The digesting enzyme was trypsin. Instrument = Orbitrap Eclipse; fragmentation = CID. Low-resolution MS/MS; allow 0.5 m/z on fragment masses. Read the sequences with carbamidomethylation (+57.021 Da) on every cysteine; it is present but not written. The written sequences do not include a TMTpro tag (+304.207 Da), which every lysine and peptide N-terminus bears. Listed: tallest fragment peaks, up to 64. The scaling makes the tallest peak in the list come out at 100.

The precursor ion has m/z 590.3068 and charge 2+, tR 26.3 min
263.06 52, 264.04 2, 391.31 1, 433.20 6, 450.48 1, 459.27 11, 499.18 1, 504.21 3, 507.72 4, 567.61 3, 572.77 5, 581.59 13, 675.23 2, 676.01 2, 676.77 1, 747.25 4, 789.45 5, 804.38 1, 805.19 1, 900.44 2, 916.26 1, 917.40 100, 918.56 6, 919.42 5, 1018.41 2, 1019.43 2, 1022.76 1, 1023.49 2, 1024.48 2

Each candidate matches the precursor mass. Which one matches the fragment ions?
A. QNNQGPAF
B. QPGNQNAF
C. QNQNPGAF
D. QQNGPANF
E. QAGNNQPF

E, i.e. QAGNNQPF.

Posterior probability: 0.99
Interpreted peaks:
- y2, 263.06
- b1, 433.20
- b2, 504.21
- b4, 675.23
- y7, 747.25
- b5, 789.45
- b6-NH3, 900.44
- b6, 917.40
- b6 iso1, 918.56